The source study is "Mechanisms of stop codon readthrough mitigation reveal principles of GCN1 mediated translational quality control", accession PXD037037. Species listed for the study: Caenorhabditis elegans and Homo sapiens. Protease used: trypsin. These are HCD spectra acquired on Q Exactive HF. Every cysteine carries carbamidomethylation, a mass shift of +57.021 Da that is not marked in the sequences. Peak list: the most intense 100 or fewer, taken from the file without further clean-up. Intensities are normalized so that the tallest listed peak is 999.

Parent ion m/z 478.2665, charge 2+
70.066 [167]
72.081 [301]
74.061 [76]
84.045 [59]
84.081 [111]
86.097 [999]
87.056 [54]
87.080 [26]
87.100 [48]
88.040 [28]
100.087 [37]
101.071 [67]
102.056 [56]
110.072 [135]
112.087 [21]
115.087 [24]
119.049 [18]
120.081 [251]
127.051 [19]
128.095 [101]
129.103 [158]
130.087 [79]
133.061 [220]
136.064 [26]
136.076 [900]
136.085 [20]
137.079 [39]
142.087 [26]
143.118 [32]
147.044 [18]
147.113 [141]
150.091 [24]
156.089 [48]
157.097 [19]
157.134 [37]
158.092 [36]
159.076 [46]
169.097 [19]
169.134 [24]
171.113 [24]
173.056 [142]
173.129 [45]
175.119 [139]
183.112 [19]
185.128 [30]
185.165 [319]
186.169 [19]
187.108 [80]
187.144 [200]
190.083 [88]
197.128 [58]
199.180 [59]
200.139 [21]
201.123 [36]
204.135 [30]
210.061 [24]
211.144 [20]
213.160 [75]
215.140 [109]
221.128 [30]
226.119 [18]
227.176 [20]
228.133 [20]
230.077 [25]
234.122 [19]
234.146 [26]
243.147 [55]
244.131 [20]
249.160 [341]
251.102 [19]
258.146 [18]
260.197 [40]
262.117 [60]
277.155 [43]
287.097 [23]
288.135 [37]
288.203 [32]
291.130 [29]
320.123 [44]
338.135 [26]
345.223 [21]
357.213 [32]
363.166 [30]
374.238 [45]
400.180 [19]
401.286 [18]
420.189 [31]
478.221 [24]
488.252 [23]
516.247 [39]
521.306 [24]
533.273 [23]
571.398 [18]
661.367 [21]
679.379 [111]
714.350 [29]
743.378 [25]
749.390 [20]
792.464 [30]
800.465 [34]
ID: YLGTFNLK (confidence 99%)
Chemical formula: C46H70N10O12
Theoretical neutral mass: 954.5175 Da
Precursor error: +1.0 ppm
Intensity explained: 50%
Bond coverage: 6 of 7
From protein: Protein YIF1 (yif-1, Q2PJ77)
Neutral mass: 954.518 Da
Residues the ladder does not order: G3-T4
Assigned peaks:
mz,ion
147.113,y1
260.197,y2
374.238,y3
521.306,y4
679.379,y6
792.464,y7
277.155,b2
129.103,y1-H2O
130.087,y1-NH3
357.213,y3-NH3
661.367,y6-H2O
249.160,a2
143.118,int. LG-CO
159.076,int. GT
171.113,int. LG
200.139,int. NL-CO
228.133,int. NL
234.122,int. FN-CO
262.117,int. FN
363.166,int. TFN
420.189,int. GTFN
74.061,T immonium
84.081,K-NH3 immonium
86.097,L/I immonium
87.056,N immonium
120.081,F immonium
136.076,Y immonium
87.100,L/I immonium iso1
137.079,Y immonium iso1